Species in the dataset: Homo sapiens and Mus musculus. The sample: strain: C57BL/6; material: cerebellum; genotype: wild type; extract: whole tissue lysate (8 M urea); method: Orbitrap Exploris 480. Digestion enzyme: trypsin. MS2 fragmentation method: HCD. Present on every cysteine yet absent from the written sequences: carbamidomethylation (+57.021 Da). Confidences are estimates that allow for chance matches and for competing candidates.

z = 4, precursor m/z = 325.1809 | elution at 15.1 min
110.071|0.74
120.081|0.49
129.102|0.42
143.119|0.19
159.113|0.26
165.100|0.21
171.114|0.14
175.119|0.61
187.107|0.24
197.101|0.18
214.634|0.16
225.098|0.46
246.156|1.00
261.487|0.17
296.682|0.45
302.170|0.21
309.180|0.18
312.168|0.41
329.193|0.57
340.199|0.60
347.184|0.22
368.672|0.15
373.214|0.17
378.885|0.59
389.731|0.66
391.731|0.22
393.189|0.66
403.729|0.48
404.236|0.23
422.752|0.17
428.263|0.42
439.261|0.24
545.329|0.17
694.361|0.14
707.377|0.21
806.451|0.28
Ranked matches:
* VSHKPSGLVM[Oxidation]AR: 99%
Precursor error: -2.1 ppm
Backbone bonds with an ion: 6 of 11
Neutral mass: 1296.694 Da
Residues whose order the peaks leave open: V1-S2, H3-G7
Annotated peaks: 175.119 (y(1)+), 246.156 (y(2)+), 393.189 (y(3)+), 197.101 (y(3)++), 187.107 (b(2)+), 347.184 (b(7)++), 806.451 (b(8)+), 403.729 (b(8)++), 329.193 (y(3)-CH4SO+), 165.100 (y(3)-CH4SO++), 428.263 (y(4)-CH4SO+), 159.113 (a(2)+), 309.180 (p-CH4SO++++), 110.071 (immonium H)